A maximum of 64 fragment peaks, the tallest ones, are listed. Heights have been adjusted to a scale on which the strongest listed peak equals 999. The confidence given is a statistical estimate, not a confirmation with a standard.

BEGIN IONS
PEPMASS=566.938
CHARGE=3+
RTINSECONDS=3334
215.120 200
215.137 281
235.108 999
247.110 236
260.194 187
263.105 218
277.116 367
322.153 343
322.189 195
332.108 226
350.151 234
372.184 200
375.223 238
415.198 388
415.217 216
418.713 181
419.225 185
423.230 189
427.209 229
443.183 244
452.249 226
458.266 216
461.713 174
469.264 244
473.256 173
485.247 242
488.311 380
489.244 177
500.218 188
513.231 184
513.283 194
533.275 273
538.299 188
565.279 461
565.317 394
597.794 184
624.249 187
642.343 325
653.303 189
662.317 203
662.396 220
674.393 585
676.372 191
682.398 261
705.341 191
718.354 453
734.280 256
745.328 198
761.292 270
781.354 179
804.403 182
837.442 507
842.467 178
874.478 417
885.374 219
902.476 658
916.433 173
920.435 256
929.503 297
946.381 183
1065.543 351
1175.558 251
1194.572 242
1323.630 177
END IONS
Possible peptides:
1. DFLEEYGYHLAVDK	firm
Modified residues: none; Formula: C79H111N17O25; Calculated mass: 1697.7937 Da; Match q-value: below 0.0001; Stretches of unproven order: D1-F2, H9-K14
Peak annotations:
- 235.108: a2
- 263.105: b2
- 322.189: internal-HLA
- 415.217: y4-NH3
- 423.230: y7++
- 533.275: y9++
- 597.794: y10++
- 653.303: y11-H2O++
- 662.317: y11++
- 682.398: y6
- 902.476: y8
- 1065.543: y9
- 1194.572: y10
- 1323.630: y11

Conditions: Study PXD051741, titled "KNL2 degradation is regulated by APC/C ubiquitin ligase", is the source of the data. The biological source of the sample is Arabidopsis thaliana. Experimental condition: extract: IgG bead affinity purification, in-gel tryptic digest. Enzymatic digestion was performed using trypsin. The mass spectrometer was maXis.